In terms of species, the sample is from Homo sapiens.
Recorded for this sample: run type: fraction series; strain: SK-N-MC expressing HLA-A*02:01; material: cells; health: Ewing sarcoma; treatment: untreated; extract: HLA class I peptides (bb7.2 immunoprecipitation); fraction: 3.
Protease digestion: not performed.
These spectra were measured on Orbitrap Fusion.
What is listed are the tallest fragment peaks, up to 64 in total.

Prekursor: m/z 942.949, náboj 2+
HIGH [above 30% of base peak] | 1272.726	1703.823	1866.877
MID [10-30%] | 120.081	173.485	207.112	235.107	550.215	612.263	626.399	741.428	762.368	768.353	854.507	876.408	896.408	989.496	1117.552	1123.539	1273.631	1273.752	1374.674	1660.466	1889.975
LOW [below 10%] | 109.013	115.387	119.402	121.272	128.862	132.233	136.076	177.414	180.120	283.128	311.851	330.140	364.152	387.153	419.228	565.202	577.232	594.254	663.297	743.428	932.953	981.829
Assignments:
283.128 → y2 +TY
612.263 → y6
768.353 → y8 +GV
896.408 → y9 +Q
1123.539 → y11 +NL
235.107 → b2 +YA
364.152 → b3 +E
550.215 → b5 +AD
663.297 → b6 +I
762.368 → b7 +V
876.408 → b8 +N
989.496 → b9 +L
1117.552 → b10 +Q
1273.631 → b12 +GV
1703.823 → b17
594.254 → y6-H2O
207.112 → a2
330.140 → internal TGGN
387.153 → internal AEAD
136.076 → imm(Y)
Possible sequences:
#1 YAEADIVNLQGVTGGNTY | 90%
Modifications: none | Elemental formula: C82H125N21O30 | Calculated monoisotopic mass: 1883.8901 Da | Protein match: Discoidin domain-containing receptor 2 (DDR2, Q16832) | Location: 521-538 | Observed mass: 1883.883 Da